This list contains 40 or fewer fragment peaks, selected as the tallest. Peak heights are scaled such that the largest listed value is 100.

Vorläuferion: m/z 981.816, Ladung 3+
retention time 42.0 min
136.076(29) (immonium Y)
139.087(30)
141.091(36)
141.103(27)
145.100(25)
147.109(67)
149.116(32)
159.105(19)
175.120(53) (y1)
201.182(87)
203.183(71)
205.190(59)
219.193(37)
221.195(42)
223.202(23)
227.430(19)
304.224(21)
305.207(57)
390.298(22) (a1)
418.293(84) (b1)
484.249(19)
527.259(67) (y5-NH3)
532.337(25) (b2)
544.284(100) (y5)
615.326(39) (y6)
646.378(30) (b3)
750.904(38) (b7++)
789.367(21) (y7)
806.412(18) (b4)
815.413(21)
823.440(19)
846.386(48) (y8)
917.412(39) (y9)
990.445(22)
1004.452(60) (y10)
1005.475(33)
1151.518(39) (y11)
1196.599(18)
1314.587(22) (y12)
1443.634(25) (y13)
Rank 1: (itraq8)-INNC(cam)K(itraq8)FDEYFSAGC(pam)APGSQR (90%)
Formula: C113[13C]14H195N35[15N]2O39S2
Calculated mass: 2942.4265 Da
Share of listed intensity explained: 49%
Bonds covered: 14 of 19
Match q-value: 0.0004
Residues the ladder does not order: K5-D7, P16-Q19

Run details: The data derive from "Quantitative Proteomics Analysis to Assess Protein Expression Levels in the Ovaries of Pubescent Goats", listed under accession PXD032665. Species: Capra hircus. Recorded for this sample: strain: Anhui white goat; material: ovary; itraq mix: prepubertal and pubertal ovaries. Proteins were proteolysed with trypsin. The instrument used was Q Exactive HF.